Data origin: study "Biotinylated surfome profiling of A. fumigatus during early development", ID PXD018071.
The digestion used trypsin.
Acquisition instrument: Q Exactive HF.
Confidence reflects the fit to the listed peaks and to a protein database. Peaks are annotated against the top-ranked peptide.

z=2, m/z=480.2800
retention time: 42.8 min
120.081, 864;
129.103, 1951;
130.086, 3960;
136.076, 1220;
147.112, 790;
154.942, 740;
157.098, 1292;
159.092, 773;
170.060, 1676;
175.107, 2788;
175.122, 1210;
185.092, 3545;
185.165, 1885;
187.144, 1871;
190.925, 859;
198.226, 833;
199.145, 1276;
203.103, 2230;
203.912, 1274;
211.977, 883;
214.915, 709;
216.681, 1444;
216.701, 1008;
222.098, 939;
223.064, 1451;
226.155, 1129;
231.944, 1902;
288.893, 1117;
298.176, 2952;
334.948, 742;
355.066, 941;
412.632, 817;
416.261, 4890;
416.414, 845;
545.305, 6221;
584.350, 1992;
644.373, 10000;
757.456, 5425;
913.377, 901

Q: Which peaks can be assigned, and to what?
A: 175.107 -> a2, 175.122 -> y1, 185.092 -> b2-H2O, 203.103 -> b2, 298.176 -> b3-H2O, 416.261 -> y4, 545.305 -> y5, 644.373 -> y6, 757.456 -> y7

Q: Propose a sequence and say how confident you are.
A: {"TTIVEGLAR": "confident"}

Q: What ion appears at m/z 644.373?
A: That peak, m/z 644.373, is y6: the last 6 residues (VEGLAR), charge 1+.

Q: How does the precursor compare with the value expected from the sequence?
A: From the calculated m/z, 480.2796, an error of +0.7 ppm follows.

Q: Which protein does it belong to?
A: Heat shock protein hsp98 (HSP98, A0A8H4HGN2), residues 234 to 242.